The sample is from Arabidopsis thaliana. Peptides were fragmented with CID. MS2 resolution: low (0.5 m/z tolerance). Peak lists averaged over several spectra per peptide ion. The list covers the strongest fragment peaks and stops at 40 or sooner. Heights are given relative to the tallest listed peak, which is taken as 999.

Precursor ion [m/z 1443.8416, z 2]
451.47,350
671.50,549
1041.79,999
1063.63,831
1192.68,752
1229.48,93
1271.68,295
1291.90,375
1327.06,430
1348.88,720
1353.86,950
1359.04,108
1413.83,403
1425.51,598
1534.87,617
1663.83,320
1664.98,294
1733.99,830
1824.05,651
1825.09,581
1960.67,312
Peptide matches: {"(+304.21)-ALLSPAALIAQNAGVEGEVVVEK(+304.21)": "90%"}
PTMs: an iTRAQ 8-plex tag on the N-terminus and an iTRAQ 8-plex tag on K23
Calculated monoisotopic mass: 2885.6687 Da
Explained intensity: 61%
Backbone bonds with an ion: 7 of 22
Protein match: Chaperonin 60 subunit alpha 1, chloroplastic (CPN60A1, P21238)
Residues: 492-514
Taxon: Arabidopsis thaliana
Labelled peaks: 451.47: y1 +K(+304.21), 1063.63: y7, 1192.68: y8 +E, 1291.90: y9 +V, 1348.88: y10 +G, 1041.79: b8, 1353.86: b11 +IAQ, 1824.05: b16, 671.50: b4-H2O, 1825.09: b16 isotope